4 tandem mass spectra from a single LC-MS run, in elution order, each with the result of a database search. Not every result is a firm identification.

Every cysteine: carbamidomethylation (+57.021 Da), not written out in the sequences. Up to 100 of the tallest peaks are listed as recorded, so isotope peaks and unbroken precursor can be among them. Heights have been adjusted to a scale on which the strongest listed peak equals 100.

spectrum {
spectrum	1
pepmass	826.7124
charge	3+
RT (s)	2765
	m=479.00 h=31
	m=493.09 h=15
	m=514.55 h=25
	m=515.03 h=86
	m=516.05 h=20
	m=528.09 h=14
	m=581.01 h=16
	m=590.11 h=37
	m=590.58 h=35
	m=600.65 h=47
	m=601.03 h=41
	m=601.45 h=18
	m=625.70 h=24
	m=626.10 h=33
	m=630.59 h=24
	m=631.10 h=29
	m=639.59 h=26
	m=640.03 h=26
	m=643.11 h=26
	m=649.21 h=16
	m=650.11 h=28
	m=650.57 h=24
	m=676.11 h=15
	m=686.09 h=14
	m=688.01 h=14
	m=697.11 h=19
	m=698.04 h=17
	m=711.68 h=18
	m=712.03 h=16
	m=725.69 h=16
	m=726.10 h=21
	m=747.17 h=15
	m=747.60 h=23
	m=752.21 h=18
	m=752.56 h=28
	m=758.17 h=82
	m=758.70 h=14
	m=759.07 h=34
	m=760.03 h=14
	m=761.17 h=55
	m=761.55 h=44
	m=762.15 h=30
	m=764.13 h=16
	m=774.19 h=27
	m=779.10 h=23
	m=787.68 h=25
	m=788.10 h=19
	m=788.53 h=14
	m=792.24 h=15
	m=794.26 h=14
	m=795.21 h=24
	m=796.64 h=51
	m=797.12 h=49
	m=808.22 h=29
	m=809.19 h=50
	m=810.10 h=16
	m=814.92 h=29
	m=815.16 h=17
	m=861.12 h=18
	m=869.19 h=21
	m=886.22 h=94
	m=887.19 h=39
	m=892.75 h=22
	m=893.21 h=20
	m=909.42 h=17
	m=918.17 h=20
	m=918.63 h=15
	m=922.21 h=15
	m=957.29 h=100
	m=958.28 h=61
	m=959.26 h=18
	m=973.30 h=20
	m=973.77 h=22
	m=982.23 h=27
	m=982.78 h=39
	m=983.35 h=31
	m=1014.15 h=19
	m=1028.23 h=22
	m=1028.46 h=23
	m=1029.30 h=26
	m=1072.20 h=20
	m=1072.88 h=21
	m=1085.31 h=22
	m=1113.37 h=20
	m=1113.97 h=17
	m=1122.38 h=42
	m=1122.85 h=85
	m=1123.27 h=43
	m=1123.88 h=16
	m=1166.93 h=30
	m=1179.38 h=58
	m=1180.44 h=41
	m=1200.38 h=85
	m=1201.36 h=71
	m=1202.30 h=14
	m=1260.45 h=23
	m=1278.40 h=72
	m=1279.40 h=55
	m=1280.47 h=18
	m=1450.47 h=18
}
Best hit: SFTDDQLDKEVN[Deamidated]GAAQDQPDGVK
Estimated probability: 0.95
Share of listed intensity explained: 49%
Measured neutral mass: 2477.115 Da
Annotated peaks:
m/z 515.03: y5
m/z 516.05: y5 iso1
m/z 590.11: b10++
m/z 600.65: y12++
m/z 639.59: b11++
m/z 643.11: y6
m/z 650.11: y13++
m/z 676.11: b6-H2O
m/z 697.11: b12++
m/z 725.69: b13++
m/z 758.17: y7
m/z 761.17: b14++
m/z 796.64: b15++
m/z 886.22: y8
m/z 887.19: y8 iso1
m/z 892.75: y17++
m/z 909.42: b17-H2O++
m/z 918.17: b17++
m/z 922.21: b8
m/z 957.29: y9
m/z 958.28: y9 iso1
m/z 982.78: b18++
m/z 1028.46: y10
m/z 1085.31: y11
m/z 1122.85: y21++
m/z 1179.38: b10
m/z 1180.44: b10 iso1
m/z 1200.38: y12
m/z 1201.36: y12 iso1
m/z 1260.45: b11-H2O
m/z 1278.40: b11
m/z 1279.40: b11 iso1
m/z 1450.47: b13

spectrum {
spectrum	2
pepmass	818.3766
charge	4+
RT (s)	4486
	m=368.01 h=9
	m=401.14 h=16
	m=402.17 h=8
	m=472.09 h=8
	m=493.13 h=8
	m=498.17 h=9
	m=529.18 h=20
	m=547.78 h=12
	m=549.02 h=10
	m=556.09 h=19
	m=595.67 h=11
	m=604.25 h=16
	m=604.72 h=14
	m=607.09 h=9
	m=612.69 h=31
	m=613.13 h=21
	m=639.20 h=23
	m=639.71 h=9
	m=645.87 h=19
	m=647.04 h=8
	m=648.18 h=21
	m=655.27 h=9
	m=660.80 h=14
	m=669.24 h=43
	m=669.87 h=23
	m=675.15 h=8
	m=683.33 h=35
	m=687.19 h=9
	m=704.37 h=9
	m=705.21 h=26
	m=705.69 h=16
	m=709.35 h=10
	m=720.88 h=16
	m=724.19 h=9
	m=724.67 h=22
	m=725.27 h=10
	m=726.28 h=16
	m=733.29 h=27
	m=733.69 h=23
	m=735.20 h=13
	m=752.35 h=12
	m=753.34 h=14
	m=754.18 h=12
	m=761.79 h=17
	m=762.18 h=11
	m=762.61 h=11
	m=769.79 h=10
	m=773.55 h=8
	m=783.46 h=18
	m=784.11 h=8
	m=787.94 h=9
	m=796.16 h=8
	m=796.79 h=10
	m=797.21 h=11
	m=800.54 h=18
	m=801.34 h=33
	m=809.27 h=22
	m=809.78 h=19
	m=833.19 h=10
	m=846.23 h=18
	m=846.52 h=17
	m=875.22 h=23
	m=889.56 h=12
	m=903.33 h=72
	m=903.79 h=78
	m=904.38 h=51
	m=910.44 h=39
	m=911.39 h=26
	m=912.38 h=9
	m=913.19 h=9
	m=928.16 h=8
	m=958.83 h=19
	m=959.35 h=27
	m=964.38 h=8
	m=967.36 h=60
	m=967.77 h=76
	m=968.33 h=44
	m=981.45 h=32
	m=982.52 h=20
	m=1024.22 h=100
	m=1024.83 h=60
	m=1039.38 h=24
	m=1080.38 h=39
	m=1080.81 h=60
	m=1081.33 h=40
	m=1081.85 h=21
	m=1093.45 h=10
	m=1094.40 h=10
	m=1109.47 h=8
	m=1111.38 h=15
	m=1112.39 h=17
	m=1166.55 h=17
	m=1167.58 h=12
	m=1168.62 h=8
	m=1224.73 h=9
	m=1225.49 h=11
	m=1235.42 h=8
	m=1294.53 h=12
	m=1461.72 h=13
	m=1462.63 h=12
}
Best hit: HLANVAEGN[Deamidated]GFLLQGGDCAESFAEHGADNIR
Estimated probability: 0.80
Measured neutral mass: 3269.477 Da
Annotated peaks:
m/z 612.69: b12++
m/z 669.24: b13++
m/z 683.33: y19+++
m/z 761.79: b15++
m/z 846.52: y15++
m/z 903.79: y17++
m/z 928.16: b18++
m/z 964.38: b10 or y9-H2O
m/z 967.77: y18++
m/z 1024.22: y19++
m/z 1080.81: y20++
m/z 1093.45: b11-H2O
m/z 1224.73: b12

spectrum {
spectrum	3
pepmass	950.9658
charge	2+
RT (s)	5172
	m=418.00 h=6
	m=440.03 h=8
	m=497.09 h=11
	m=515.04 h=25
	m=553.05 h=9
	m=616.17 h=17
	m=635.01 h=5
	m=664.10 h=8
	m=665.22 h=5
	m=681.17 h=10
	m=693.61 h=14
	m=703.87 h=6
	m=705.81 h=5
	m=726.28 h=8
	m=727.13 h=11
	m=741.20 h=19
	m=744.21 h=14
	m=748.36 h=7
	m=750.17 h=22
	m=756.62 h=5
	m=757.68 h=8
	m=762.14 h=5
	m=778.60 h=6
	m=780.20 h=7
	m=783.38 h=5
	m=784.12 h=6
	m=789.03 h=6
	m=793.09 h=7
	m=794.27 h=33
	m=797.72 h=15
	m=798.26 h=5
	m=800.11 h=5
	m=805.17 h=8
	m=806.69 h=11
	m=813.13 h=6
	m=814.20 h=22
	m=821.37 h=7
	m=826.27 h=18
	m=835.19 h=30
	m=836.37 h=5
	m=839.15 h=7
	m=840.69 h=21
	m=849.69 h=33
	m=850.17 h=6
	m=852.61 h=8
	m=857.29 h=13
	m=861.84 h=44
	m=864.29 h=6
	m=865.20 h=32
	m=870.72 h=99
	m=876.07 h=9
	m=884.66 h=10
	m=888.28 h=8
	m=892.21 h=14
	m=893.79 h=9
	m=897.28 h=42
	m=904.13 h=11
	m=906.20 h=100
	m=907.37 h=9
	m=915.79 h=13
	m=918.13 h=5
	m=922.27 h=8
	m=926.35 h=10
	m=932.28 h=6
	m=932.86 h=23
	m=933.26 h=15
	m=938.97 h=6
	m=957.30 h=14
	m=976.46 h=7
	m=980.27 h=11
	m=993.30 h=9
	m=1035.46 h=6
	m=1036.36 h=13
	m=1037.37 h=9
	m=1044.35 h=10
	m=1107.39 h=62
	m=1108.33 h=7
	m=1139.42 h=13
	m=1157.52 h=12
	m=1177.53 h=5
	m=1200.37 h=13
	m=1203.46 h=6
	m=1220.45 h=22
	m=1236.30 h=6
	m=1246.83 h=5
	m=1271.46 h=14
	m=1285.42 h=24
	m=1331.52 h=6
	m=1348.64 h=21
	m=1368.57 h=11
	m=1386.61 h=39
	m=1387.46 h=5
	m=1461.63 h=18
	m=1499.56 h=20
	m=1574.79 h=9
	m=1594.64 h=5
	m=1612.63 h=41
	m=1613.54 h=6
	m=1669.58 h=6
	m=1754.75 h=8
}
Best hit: TLAHELEAN[Deamidated]GYADIIGAAA
Estimated probability: 0.98
Share of listed intensity explained: 38%
Measured neutral mass: 1899.917 Da
Annotated peaks:
m/z 497.09: y6-H2O
m/z 665.22: b6
m/z 794.27: b7
m/z 864.29: y9
m/z 865.20: b8
m/z 870.72: b17++
m/z 906.20: b18++
m/z 980.27: b9
m/z 1036.36: y11
m/z 1037.37: b10
m/z 1107.39: y12
m/z 1108.33: y12 iso1
m/z 1200.37: b11
m/z 1236.30: y13
m/z 1271.46: b12
m/z 1331.52: y14-H2O
m/z 1368.57: b13-H2O
m/z 1386.61: b13
m/z 1387.46: b13 iso1
m/z 1499.56: b14
m/z 1594.64: b15-H2O
m/z 1612.63: b15
m/z 1613.54: b15 iso1

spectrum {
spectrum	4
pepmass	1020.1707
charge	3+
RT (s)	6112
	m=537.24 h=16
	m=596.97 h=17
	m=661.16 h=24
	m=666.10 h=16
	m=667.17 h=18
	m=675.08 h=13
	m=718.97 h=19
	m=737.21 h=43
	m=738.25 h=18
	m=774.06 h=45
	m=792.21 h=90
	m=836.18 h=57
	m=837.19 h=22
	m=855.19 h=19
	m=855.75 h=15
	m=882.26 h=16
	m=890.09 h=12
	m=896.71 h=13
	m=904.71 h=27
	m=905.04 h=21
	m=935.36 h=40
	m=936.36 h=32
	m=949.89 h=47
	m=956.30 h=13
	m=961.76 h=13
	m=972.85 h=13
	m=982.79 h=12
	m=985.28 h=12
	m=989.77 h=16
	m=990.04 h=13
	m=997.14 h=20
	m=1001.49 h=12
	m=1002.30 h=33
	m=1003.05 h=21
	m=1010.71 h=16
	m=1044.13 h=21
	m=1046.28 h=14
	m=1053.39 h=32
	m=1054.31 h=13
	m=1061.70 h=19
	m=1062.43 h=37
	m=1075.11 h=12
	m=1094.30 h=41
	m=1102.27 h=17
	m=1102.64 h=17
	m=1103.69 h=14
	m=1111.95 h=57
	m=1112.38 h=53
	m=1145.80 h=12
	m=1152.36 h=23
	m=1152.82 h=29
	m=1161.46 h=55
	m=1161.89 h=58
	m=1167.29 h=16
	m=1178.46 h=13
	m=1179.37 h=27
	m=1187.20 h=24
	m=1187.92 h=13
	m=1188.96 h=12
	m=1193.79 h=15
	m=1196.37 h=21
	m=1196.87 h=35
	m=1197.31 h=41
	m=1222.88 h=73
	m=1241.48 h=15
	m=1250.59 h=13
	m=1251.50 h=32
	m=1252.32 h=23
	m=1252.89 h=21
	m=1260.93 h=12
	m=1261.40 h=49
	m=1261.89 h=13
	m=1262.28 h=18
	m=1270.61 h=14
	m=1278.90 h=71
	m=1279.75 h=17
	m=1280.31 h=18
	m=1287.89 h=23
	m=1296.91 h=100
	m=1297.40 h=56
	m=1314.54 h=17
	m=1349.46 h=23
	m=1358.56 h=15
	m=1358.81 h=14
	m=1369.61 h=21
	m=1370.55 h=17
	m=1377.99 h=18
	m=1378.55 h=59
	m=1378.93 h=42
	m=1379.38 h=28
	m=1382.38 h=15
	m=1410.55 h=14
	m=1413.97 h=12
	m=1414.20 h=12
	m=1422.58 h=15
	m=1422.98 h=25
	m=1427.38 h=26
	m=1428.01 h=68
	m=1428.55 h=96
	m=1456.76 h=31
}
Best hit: TLESAIAN[Deamidated]AENNHDLDVDSLVVAEAYVGK
Estimated probability: 0.45
Not ruled out: TLESAIANAENN[Deamidated]HDLDVDSLVVAEAYVGK 0.20; TLESAIANAEN[Deamidated]NHDLDVDSLVVAEAYVGK 0.20
Localization is not certain.
Measured neutral mass: 3057.490 Da
Annotated peaks (first sequence):
m/z 537.24: y5
m/z 666.10: y6
m/z 737.21: y7
m/z 738.25: y7 iso1
m/z 836.18: y8
m/z 837.19: y8 iso1
m/z 855.19: b16++ or b9-NH3
m/z 904.71: b17++
m/z 935.36: y9
m/z 1001.49: b10
m/z 1062.43: b20++
m/z 1094.30: y20++
m/z 1111.95: b21++
m/z 1161.89: b22++
m/z 1187.20: y22++
m/z 1197.31: b23++
m/z 1222.88: y23++
m/z 1250.59: y12
m/z 1261.40: b24++
m/z 1278.90: y24++
m/z 1296.91: b25++
m/z 1314.54: y25++
m/z 1349.46: y13 or b13-NH3
m/z 1378.55: b26++
m/z 1422.58: y27++
m/z 1428.55: b27++
m/z 1456.76: b28++

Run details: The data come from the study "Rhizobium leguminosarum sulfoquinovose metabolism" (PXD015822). Source organism: Rhizobium cf. leguminosarum. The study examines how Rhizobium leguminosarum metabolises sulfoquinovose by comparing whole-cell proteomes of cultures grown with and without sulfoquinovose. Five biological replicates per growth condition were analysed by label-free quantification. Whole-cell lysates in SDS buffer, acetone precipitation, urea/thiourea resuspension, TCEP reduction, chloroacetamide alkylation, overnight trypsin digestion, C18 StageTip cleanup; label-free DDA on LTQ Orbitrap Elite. Protease for the digest: trypsin. The fragmentation method was CID, and the measurements were made on LTQ Orbitrap Elite. Fragments were measured at unit resolution, so match them within 0.5 m/z.